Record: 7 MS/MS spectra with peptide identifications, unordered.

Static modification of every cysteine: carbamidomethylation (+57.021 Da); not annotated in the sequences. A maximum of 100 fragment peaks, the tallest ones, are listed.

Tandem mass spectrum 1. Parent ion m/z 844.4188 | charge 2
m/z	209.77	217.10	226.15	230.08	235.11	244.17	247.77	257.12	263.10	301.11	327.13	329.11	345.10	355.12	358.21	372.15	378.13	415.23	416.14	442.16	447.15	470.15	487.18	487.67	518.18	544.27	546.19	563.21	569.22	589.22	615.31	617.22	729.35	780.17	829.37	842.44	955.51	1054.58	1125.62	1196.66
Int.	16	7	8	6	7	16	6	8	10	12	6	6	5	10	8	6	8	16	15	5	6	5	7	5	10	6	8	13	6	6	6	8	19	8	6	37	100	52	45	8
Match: FDDNAAVIINAEGNPK - 0.99
Precursor error: +1.0 ppm | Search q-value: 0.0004 | Protein: Large ribosomal subunit protein uL14 (rplN, B1XJS9) | Stretches of unproven order: F1-D2, P15-K16
Fragment ions: y9 955.51 | y10 1054.58 | y11 1125.62 | y8 842.44 | y7 729.35 | y2 244.17 | y4 415.23 | DDNA internal 416.14 | b5 563.21 | DNA internal 301.11 | b2 263.10 | y2-H2O 226.15 | b5-NH3 546.19 | y3 358.21 | b3 378.13 | b6-NH3 617.22 | y12 1196.66 | NAA internal 257.12 | a2 235.11 | y5 544.27 | DNAA internal 372.15 | y6 615.31 | b8-NH3 829.37 | DN internal 230.08 | DDN internal 345.10

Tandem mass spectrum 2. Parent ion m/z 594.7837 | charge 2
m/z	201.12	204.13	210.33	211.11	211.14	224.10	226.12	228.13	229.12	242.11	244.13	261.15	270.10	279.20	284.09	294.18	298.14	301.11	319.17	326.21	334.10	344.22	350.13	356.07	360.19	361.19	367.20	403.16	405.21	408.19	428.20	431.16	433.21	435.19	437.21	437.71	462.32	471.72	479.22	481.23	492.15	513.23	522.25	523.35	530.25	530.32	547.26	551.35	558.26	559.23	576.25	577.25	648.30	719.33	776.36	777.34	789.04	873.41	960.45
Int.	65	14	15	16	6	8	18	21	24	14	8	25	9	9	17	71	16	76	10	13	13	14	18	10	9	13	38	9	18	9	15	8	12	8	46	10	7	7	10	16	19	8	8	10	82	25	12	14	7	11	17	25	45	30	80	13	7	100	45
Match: EVSPGATNNGSR - 0.99
Precursor error: -0.2 ppm | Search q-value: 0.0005 | Protein: Carboxysome assembly protein CcmM (ccmM, O30711) | Stretches of unproven order: E1-V2, G10-R12
Fragment ions: y9 873.41 | y8 776.36 | a2 201.12 | y9^2 437.21 | y6 648.30 | y10 960.45 | y7 719.33 | b2 229.12 | PGA internal 226.12 | b2-H2O 211.11 | b3-H2O 298.14 | y9-H2O^2 428.20 | SPG internal 242.11 | y5 547.26 | y4 433.21 | y3 319.17 | SPG-H2O internal 224.10 | y10-H2O^2 471.72

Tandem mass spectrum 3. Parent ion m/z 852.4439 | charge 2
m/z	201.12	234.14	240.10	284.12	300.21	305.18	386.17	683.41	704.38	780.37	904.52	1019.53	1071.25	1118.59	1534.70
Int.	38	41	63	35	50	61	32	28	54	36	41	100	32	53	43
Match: SLEQQVDSLSQAIASK - 0.90
Precursor error: -0.3 ppm | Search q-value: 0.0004 | Protein: ATP synthase subunit b' (atpF2, B1XHZ1) | Stretches of unproven order: S1-L2, E3-Q5, S8-L9, S10-I13, S15-K16
Fragment ions: y10 1019.53 | y3 305.18 | y7 704.38 | y11 1118.59 | y2 234.14 | y9 904.52 | b2 201.12

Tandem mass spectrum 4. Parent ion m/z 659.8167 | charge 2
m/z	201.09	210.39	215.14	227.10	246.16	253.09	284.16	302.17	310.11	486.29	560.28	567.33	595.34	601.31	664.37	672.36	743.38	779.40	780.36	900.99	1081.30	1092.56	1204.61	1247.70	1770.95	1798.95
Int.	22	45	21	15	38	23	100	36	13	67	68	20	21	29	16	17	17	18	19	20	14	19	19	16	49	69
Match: EAFNNAADPLEK - 0.90
Precursor error: -0.9 ppm | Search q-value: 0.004 | Protein: Small ribosomal subunit protein uS14 (rpsN, B1XNV8) | Stretches of unproven order: E1-A2, F3-N5, P9-K12
Fragment ions: y4 486.29 | y5 601.31 | b2 201.09 | y7 743.38 | y6 672.36

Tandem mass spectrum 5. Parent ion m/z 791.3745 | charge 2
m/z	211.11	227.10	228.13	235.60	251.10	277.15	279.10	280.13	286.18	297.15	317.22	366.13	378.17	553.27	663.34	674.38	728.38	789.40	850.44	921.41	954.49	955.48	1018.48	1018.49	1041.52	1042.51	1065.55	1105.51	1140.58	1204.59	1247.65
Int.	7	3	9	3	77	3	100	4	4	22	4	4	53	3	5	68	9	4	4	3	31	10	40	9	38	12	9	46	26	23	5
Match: DYVVSPEELM[Oxidation]LDR - 0.90
Precursor error: -3.0 ppm | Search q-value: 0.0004 | Protein: Catalase-peroxidase (katG, B1XK45) | Stretches of unproven order: D1-Y2, P6-E8, L9-R13
Fragment ions: b2 279.10 | a2 251.10 | b3 378.17 | y9 1105.51 | y8 1018.48 | y9-CH4SO 1041.52 | y8-CH4SO 954.49 | y10-CH4SO 1140.58 | y10 1204.59 | y5 663.34 | VVS internal 286.18 | y9^2 553.27 | PE internal 227.10

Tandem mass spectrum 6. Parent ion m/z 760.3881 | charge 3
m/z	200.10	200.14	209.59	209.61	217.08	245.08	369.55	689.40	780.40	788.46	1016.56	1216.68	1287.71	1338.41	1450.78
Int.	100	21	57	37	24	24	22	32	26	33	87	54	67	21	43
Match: AQEGSENLYASIDLVSDKIAR - 0.90
Precursor error: -0.7 ppm | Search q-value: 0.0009 | Protein: Ribosome hibernation promotion factor (hpf, P47908) | Stretches of unproven order: A1-Q2, E3-L8, S11-I12, D13-L14, V15-R21
Fragment ions: b2 200.10 | y9 1016.56 | y12 1287.71 | y11 1216.68 | y13 1450.78 | y7 788.46 | SE internal 217.08

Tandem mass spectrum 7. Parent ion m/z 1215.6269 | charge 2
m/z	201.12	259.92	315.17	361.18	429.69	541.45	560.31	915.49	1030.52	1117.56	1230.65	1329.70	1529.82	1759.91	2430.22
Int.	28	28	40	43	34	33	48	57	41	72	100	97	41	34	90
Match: TVNLNETETVVLSDQQVAKGER - 0.99
Precursor error: -0.2 ppm | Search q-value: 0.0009 | Protein: Photosystem II extrinsic protein V (psbV, Q55210) | Stretches of unproven order: T1-V2, L4-E6, T7-E8, T9-V10, Q15-V17, A18-K19, G20-R22
Fragment ions: y11 1230.65 | y12 1329.70 | y10 1117.56 | y8 915.49 | y5 560.31 | y3 361.18 | y14 1529.82 | y9 1030.52 | b3 315.17 | y16 1759.91 | b2 201.12

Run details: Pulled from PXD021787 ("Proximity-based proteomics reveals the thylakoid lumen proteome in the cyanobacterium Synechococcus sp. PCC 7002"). Species in the dataset: Synechococcus sp. and Picosynechococcus sp. PCC 7002. In vivo biotin-phenol/H2O2 labelling, bead-beating lysis in RIPA buffer, streptavidin bead enrichment, on-bead trypsin digestion, STAGE-tip desalting; nanoLC on BEH C18 with a 160 min gradient, Q Exactive HF-X top-12 DDA; MaxQuant LFQ. enzyme=trypsin. Instrument used: Q Exactive HF-X. Processing: isotope clusters collapsed and converted to charge 1; other peaks left as measured.